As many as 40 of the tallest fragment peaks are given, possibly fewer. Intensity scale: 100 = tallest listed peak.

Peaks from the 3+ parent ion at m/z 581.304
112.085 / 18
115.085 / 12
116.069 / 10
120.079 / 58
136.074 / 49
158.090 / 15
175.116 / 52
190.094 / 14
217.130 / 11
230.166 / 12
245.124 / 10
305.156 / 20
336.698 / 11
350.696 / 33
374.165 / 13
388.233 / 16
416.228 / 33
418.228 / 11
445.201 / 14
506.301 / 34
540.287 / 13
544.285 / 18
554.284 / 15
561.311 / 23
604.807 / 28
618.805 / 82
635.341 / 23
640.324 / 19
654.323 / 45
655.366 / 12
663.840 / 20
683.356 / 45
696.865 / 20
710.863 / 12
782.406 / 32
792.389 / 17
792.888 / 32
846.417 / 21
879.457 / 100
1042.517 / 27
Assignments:
- 175.116: y1
- 506.301: y4
- 635.341: y5
- 782.406: y6
- 879.457: y7
- 1042.517: y8
- 663.840: y10^2+
- 416.228: b2
- 544.285: b3
- 350.696: b4^2+
- 554.284: b7^2+
- 618.805: b8^2+
- 654.323: b9^2+
- 710.863: b10^2+
- 158.090: y1-NH3
- 305.156: y2-NH3
- 683.356: b4-NH3
- 846.417: b5-NH3
- 388.233: a2
- 217.130: internal PF-CO
- 245.124: internal PF
- 374.165: internal PFE
- 445.201: internal PFEA
- 112.085: imm R-NH3
- 120.079: imm F
- 136.074: imm Y
- 230.166: tag ion
Peptide call: [TMT6plex]-GEQRYPFEALFR
Match confidence: 0.99
Mods: a TMT 6/10/11-plex tag on the N-terminus
Share of listed intensity explained: 79%
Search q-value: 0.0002
Protein match: Vacuolar protein sorting-associated protein 52 homolog (Vps52, Q8C754)
Residues: 372-383
Observed mass: 1740.890 Da

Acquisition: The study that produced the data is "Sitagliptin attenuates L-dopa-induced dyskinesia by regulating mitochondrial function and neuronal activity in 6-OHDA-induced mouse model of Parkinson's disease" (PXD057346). Species sampled: Mus musculus. The sample: run type: fraction series; material: striatum; mixed conditions: vehicle + L-dopa and sitagliptin + L-dopa; fraction: fraction 11. Cleavage enzyme: trypsin. The instrument was Orbitrap Exploris 240, and the fragmentation method was HCD.